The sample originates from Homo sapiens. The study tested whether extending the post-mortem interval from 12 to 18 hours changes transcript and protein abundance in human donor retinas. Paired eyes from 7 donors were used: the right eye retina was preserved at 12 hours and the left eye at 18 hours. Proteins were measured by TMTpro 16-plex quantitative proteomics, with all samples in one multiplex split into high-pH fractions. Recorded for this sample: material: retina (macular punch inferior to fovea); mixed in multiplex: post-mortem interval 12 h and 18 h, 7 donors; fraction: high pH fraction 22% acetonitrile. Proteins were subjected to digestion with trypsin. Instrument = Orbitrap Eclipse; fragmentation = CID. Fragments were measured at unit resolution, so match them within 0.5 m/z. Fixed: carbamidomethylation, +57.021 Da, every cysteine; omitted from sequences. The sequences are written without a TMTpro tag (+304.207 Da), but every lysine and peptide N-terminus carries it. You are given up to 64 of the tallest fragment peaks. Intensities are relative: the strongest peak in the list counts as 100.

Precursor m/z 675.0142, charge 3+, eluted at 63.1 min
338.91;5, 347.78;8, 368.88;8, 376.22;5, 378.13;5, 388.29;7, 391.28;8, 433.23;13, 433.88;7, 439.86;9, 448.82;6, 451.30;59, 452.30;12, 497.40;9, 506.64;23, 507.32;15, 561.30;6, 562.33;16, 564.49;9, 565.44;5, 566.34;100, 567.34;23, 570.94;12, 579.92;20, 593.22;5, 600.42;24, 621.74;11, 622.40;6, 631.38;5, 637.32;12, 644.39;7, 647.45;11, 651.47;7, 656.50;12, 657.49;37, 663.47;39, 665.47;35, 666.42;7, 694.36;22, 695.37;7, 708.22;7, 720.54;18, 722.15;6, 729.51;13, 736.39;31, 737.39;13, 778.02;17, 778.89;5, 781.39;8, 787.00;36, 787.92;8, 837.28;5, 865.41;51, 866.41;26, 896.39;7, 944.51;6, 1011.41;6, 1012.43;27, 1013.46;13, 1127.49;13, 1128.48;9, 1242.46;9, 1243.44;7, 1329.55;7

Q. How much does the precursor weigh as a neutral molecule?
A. 2022.021 Da, obtained as 3 × (m/z − 1.00728).

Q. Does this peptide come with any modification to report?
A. No, there is none to report.

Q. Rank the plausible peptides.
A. AFNVEFDDSQDK
Match confidence: 0.99

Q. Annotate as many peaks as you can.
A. y2 566.34, y1 451.30, b5 865.41, b11^2+ 787.00, b9^2+ 665.47, b4 736.39, b6 1012.43, b5 isotope 866.41, y2 isotope 567.34, b6^2+ or y6^2+ 506.64, y3 694.36, y7^2+ 579.92, b10-H2O^2+ 720.54, b11-H2O^2+ 778.02, b7 1127.49, b4 isotope 737.39, b10^2+ 729.51, b6 isotope 1013.46, y1-H2O or b5^2+ 433.23, b3 637.32, y7-H2O^2+ 570.94, b9-H2O^2+ 656.50, y1 isotope 452.30, b8^2+ 621.74, b8 1242.46, y6-H2O^2+ 497.40, b7^2+ 564.49, b7 isotope 1128.48, y3^2+ 347.78, y4 781.39, y4^2+ 391.28, y8^2+ 644.39, y3 isotope 695.37, b9 1329.55, b8 isotope 1243.44, y5 896.39, y6 1011.41, y5^2+ 448.82, b1 376.22

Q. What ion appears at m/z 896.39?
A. The ion y5 gives the peak at m/z 896.39; it corresponds to the last 5 residues (DSQDK), charge 1+.

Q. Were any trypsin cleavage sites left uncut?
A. There are none.